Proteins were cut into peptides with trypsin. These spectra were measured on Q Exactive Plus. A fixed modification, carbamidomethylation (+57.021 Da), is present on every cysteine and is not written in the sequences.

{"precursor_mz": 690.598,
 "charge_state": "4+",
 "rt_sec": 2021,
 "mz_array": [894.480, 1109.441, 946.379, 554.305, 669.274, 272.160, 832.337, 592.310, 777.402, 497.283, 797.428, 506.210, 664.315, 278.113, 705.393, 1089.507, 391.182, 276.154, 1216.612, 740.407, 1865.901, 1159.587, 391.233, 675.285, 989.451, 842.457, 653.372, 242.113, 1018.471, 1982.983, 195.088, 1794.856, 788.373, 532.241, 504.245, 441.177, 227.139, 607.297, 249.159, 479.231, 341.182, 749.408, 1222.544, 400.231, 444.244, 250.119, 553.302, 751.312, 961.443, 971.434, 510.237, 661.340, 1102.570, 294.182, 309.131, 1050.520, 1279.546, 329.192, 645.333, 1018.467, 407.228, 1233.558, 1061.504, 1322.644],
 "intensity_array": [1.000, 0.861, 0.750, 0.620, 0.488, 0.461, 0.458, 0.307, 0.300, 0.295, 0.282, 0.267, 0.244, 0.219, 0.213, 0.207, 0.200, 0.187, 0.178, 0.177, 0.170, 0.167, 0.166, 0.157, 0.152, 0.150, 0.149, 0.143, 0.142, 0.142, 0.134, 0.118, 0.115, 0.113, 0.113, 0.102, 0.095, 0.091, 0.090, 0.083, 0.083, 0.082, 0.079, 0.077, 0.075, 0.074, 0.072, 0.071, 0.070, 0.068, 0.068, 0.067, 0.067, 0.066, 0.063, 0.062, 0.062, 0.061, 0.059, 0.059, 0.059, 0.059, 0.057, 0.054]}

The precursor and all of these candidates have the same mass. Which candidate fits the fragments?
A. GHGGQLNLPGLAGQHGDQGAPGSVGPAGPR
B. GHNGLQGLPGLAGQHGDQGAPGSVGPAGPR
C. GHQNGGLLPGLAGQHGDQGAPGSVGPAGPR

Pick B, GHNGLQGLPGLAGQHGDQGAPGSVGPAGPR. The b and y ion matches total 16 for A, 18 for B and 15 for C.

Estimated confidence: 99%
Explained peaks:
y3: 329.192
y4: 400.231
y5: 497.283
y6: 554.305
y7: 653.372
y8: 740.407
y9: 797.428
y10: 894.480
y15: 1322.644
y22: 1982.983
b2: 195.088
b3: 309.131
b5: 479.231
b6: 607.297
b7: 664.315
b8: 777.402
b19: 1794.856
b20: 1865.901
a8: 749.408
internal PGS: 242.113
internal PGSV: 341.182